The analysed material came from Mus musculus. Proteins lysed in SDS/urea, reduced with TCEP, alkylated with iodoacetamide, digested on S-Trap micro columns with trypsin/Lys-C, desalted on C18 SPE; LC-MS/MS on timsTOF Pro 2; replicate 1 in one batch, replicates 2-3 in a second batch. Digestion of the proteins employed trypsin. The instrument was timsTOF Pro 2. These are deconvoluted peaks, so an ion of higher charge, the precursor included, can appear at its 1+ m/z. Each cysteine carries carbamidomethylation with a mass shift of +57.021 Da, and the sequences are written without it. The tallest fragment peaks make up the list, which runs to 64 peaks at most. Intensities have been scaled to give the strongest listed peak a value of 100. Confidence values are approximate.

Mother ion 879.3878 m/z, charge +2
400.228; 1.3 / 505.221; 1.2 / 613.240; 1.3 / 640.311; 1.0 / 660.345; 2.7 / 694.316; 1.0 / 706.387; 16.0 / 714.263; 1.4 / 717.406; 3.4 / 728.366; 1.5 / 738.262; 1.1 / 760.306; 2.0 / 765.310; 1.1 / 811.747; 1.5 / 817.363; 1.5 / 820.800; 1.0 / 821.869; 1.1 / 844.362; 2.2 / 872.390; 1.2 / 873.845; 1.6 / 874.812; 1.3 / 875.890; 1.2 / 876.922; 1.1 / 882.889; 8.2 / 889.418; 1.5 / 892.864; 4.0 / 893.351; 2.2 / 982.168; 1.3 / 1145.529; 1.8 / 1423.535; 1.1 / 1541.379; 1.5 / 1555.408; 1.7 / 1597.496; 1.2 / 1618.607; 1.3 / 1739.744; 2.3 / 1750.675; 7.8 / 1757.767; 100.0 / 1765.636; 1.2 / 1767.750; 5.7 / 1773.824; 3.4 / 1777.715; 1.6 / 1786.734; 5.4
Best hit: DCSHIGSLACQEPAGR
Certainty: probable, 90%
Not ruled out: none
Modifications: only the fixed ones; Monoisotopic mass: 1756.7621 Da; Precursor error: -0.6 ppm; Backbone bonds with an ion: 4 of 15; From protein: Microtubule cross-linking factor 2 (Mtcl2, E1U8D0); Protein positions: 1217-1232; Protein's organism: Mus musculus; Measured neutral mass: 1756.761 Da; Order taken from the database: C2-I5, G6-A9, C10-E12, P13-R16
Assigned peaks: 400.228 is y4; 817.363 is y7; 1145.529 is y11; 821.869 is y15^2; 613.240 is b5; 640.311 is y6-NH3; 1757.767 is parent